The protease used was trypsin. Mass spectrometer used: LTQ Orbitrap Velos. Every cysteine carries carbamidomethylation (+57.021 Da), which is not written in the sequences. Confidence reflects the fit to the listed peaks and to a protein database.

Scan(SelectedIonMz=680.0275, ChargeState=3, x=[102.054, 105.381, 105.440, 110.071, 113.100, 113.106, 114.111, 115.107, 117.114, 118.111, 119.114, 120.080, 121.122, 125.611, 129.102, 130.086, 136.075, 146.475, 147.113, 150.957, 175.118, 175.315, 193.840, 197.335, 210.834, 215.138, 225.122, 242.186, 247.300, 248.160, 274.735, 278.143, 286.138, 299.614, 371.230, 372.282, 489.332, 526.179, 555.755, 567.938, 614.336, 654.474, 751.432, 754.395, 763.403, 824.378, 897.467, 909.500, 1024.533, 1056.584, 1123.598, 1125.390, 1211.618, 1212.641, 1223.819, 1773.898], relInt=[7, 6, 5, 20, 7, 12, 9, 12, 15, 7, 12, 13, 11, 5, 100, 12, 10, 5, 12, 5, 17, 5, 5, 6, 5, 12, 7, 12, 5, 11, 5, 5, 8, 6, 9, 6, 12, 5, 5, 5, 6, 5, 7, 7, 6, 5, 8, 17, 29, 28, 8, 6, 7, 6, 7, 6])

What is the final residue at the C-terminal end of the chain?
Lysine, symbol K.

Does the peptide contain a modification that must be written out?
No, nothing to report.

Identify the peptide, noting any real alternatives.
LKELESQSVDGTFDKLTK
Est. probability: 0.99

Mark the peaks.
147.113: y1 +K, 248.160: y2 +T, 489.332: y4 +KL, 751.432: y6 +FD, 909.500: y8 +GT, 1024.533: y9 +D, 1123.598: y10 +V, 242.186: b2 +LK, 371.230: b3 +E, 129.102: y1-H2O, 130.086: y1-NH3, 897.467: b8-H2O, 1773.898: b16-NH3, 102.054: E immonium, 120.080: F immonium

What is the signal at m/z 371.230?
It is b3 at m/z 371.230: the first 3 residues (LKE), charge 1+.

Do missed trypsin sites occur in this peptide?
missed=2; after K2 and K15.